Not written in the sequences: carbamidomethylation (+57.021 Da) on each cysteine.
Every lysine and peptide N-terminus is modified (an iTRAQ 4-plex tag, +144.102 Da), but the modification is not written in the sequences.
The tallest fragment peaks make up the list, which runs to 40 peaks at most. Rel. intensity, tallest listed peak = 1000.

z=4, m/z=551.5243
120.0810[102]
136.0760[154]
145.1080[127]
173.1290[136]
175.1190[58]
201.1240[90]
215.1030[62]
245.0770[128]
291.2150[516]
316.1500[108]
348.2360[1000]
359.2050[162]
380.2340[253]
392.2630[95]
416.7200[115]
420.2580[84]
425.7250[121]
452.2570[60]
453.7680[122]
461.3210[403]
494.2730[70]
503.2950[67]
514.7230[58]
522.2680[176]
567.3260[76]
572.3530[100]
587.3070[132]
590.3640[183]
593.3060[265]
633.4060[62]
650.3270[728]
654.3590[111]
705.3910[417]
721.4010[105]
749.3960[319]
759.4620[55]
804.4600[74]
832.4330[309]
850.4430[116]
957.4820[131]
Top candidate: YHAAPCNSIYN(+0.98)ISFEK (confidence 40%); alternatively YHAAPCN(+0.98)SIYNISFEK (confidence 35%)
These differ only in where the modification sits.
Neutral mass: 2202.068 Da
Marked peaks for the leading candidate: [(291.2150, "y1"), (420.2580, "y2"), (567.3260, "y3"), (654.3590, "y4"), (587.3070, "b4"), (514.7230, "b8-NH3++"), (120.0810, "Imm-F"), (136.0760, "Imm-Y"), (145.1080, "whole tag")]

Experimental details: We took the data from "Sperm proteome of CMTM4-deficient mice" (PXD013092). Taxonomy: Mus musculus. The sample: material: sperm; itraq mix: Cmtm4 knockout and wild type. Digestion protease: trypsin. The data come from Q Exactive.